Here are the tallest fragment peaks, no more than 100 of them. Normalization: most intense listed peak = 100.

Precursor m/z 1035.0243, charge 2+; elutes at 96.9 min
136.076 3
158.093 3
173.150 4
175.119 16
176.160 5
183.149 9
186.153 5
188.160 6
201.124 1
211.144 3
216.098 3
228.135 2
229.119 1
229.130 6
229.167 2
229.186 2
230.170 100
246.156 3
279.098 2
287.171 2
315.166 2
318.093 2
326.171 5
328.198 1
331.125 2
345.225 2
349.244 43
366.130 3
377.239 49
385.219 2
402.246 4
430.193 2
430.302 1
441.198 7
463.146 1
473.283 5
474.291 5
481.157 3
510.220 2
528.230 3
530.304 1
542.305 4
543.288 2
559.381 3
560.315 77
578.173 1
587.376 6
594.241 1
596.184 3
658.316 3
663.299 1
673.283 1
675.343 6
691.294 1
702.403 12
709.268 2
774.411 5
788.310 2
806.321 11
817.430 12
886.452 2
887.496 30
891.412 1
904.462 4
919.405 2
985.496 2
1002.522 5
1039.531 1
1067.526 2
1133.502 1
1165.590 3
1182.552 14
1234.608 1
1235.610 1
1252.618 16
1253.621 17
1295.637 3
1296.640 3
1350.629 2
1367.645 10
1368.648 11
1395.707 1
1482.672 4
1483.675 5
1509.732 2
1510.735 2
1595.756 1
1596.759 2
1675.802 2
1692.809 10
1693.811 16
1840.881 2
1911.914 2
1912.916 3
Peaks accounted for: 175.119 [y1 +R] | 246.156 [y2 +A] | 345.225 [y3 +V] | 402.246 [y4 +G] | 473.283 [y5 +A] | 560.315 [y6 +S] | 675.343 [y7 +D] | 774.411 [y8 +V] | 887.496 [y9 +I] | 1002.522 [y10 +D] | 1165.590 [y11 +Y] | 1252.618 [y12 +S] | 1367.645 [y13 +D] | 1482.672 [y14 +D] | 1595.756 [y15 +I] | 1692.809 [y16 +P] | 377.239 [b1 +(+229.16)-F] | 474.291 [b2 +P] | 587.376 [b3 +I] | 702.403 [b4 +D] | 817.430 [b5 +D] | 904.462 [b6 +S] | 1067.526 [b7 +Y] | 1182.552 [b8 +D] | 1295.637 [b9 +I] | 1509.732 [b11 +VD] | 1596.759 [b12 +S] | 158.093 [y1-NH3] | 229.130 [y2-NH3] | 328.198 [y3-NH3] | 385.219 [y4-NH3] | 542.305 [y6-H2O] | 543.288 [y6-NH3] | 658.316 [y7-NH3] | 985.496 [y10-NH3] | 1234.608 [y12-H2O] | 1350.629 [y13-NH3] | 886.452 [b6-H2O] | 349.244 [a1] | 559.381 [a3] | 1039.531 [a7] | 183.149 [PI-CO internal] | 201.124 [ID-CO internal] | 211.144 [PI internal] | 216.098 [SAG internal] | 228.135 [AGV internal] | 229.119 [ID internal] | 279.098 [YD internal] | 315.166 [SAGV internal] | 318.093 [DDS internal] | 326.171 [PID internal] | 331.125 [DSAG internal] | 366.130 [DSY internal] | 441.198 [PIDD internal] | 481.157 [DDSY internal] | 528.230 [PIDDS internal] | 691.294 [PIDDSY internal] | 136.076 [immonium Y] | 230.170 [cleaved tag] | 1235.610 [y12-H2O isotope] | 1253.621 [y12 isotope] | 1296.640 [b9 isotope] | 1368.648 [y13 isotope] | 1483.675 [y14 isotope] | 1510.735 [b11 isotope] | 1693.811 [y16 isotope]
Candidate: (+229.16)-FPIDDSYDIVDSAGVAR (confident, 99%)
Elemental formula: C89[13C]4H142N21[15N]O31 | Theoretical neutral mass: 2068.0316 Da | Precursor mass error: +1.2 ppm | Explained intensity: 89% | Cleavages seen: 16 of 16 | Measured neutral mass: 2068.034 Da | Order taken from the database: none

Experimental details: The sample material stems from Drosophila melanogaster. Recorded for this sample: run type: fraction series; strain: w1118; material: thorax (skeletal muscle), male; mixed conditions: age 1 week and 8 weeks; fraction: 15. Digestion of the proteins employed trypsin. Acquisition details: instrument Orbitrap Fusion, fragmentation HCD.